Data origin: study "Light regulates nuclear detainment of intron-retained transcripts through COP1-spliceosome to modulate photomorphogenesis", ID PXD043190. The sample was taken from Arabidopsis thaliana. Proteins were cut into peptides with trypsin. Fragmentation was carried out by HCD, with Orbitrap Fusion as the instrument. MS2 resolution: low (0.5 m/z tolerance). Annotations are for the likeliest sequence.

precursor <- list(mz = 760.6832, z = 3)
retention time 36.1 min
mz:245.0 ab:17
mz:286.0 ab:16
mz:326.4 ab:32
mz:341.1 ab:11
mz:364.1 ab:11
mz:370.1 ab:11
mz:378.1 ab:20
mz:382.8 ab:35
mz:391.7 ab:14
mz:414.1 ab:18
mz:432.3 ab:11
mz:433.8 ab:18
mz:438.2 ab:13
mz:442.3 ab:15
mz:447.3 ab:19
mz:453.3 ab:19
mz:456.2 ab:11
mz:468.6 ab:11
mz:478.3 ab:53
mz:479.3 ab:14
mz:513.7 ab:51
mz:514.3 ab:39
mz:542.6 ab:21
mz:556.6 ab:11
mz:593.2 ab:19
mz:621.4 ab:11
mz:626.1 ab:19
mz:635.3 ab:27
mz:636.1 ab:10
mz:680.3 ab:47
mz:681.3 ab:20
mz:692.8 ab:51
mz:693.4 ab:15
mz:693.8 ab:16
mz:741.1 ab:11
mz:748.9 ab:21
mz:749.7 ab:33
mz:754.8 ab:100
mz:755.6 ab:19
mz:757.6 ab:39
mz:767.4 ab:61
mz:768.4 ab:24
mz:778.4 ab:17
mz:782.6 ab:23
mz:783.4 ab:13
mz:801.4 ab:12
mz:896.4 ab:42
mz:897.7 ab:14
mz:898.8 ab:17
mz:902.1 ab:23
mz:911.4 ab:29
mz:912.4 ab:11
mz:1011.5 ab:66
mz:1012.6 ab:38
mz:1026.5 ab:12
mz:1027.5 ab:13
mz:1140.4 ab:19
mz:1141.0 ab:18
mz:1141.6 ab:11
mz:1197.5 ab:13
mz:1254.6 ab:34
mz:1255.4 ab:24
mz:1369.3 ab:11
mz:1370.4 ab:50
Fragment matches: y4 (478.3), y5 +D (593.2), y6 +S (680.3), y7 +S (767.4), y8 +E (896.4), y9 +D (1011.5), y11 +GE (1197.5), y12 +G (1254.6), y14²⁺ +ED (749.7), b2 +RE (286.0), b3 +K (414.1), b7 (782.6), b7²⁺ (391.7), b8 +E (911.4), b9 +D (1026.5), b9²⁺ (513.7), b10²⁺ +G (542.6), b12²⁺ +GE (635.3), b13²⁺ +D (692.8), b14²⁺ +E (757.6), b17²⁺ +SSD (902.1), b4-H2O (453.3), p-H2O³⁺ (754.8), y4 13C (479.3), y6 13C (681.3), y7 13C (768.4), b7 13C (783.4), b8 13C (912.4), y9 13C (1012.6), y12 13C (1255.4)
Candidate peptides: {"REKGPTLEDGGEDESSDGFVR": "high, 99%"}
Error: -1.1 ppm
Intensity explained: 62%
Backbone bonds with an ion: 12 of 20
Neutral mass: 2279.028 Da
Stretches of unproven order: R1-E2, G4-L7, G11-E12, G18-R21